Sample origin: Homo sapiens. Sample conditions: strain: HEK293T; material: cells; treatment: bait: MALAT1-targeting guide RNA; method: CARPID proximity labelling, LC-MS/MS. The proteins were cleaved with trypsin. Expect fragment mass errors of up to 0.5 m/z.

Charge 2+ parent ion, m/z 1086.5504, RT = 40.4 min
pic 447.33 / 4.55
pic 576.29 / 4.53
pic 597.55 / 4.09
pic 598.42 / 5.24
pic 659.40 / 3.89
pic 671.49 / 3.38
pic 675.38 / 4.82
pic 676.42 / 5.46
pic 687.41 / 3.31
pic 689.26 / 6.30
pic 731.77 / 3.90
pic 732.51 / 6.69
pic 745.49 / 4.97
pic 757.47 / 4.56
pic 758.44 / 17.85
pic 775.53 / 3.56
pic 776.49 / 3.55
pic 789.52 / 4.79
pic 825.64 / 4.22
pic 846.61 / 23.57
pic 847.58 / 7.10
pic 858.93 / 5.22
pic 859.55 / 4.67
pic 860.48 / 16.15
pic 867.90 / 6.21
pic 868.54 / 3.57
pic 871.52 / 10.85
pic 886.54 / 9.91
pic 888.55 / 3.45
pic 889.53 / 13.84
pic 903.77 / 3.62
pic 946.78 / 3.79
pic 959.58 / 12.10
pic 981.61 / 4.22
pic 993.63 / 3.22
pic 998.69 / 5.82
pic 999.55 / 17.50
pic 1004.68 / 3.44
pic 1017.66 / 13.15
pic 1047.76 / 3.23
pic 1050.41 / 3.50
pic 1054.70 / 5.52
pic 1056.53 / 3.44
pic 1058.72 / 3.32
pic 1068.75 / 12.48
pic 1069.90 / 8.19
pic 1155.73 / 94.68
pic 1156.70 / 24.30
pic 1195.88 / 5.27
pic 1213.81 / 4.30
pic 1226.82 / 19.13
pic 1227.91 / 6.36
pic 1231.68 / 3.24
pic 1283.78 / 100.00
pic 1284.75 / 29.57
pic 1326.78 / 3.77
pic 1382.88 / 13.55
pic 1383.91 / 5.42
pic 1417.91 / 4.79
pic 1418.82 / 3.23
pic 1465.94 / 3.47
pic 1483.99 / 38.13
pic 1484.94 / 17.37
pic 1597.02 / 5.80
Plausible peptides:
1) IM[Oxidation]DQ[Deamidated]AITVGAPVIGLNDSGGAR | 95%
Formula: C91H154N26O33S | Calculated mass: 2171.0892 Da | Mass error: -1.4 ppm | Cleavages seen: 12 of 21 | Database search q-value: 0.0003 | From protein: Propionyl-CoA carboxylase beta chain, mitochondrial (PCCB, P05166) | Measured neutral mass: 2171.086 Da | Order not fixed by the main ion series: I1-A5, N16-D17, S18-R22
Fragment annotation: 447.33 is y5+, 676.42 is y7+, 789.52 is y8+, 846.61 is y9+, 959.58 is y10+, 1058.72 is y11+, 1155.73 is y12+, 1226.82 is y13+, 1283.78 is y14+, 1382.88 is y15+, 1483.99 is y16+, 1597.02 is y17+, 576.29 is b5+, 889.53 is b8+, 1017.66 is b10+, 1213.81 is b12+, 1326.78 is b13+, 659.40 is y7-NH3+, 1465.94 is y16-H2O+, 671.49 is b6-H2O+, 871.52 is b8-H2O+, 999.55 is b10-H2O+, 847.58 is y9+ isotope, 1156.70 is y12+ isotope, 1227.91 is y13+ isotope, 1284.75 is y14+ isotope, 1484.94 is y16+ isotope